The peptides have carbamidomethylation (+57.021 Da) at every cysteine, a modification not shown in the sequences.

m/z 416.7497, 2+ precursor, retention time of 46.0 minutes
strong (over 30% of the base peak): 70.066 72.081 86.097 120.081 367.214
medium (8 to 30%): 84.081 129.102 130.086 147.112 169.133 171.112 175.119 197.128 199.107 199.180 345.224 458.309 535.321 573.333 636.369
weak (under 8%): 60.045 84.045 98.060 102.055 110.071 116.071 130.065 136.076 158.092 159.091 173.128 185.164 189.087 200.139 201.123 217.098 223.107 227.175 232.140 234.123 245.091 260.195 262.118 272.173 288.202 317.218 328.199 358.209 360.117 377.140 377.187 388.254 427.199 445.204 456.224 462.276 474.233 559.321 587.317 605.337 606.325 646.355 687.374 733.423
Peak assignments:
mz,ion
70.066,imm P
72.081,imm V
84.081,imm K-NH3
86.097,imm L/I
120.081,imm F
129.102,y1-H2O
130.086,y1-NH3
147.112,y1
169.133,a2
171.112,internal GI
197.128,b2
199.107,internal PT
260.195,y2
317.218,y3
358.209,y7-H2O++
367.214,y7++
388.254,y4
474.233,internal PTFAG
535.321,y5
587.317,internal PTFAGI
636.369,y6
733.423,y7
Top candidate: VPTFAGIK
Certainty: 99%
Formula: C40H65N9O10
Theoretical neutral mass: 831.4854 Da
Matched intensity: 74%
Bonds covered: 7 of 7
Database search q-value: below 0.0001
Observed mass: 831.485 Da
Order taken from the database: none
Probable second peptide in the scan: FNDILGR (2+, m/z 417.73): y1 175.119, y2 232.140, b2 262.118, y3 345.224, y4 458.309, y5 573.333, y6 687.374

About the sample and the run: This one is from Nasonia vitripennis. Digest: trypsin. Instrument: Q Exactive HF.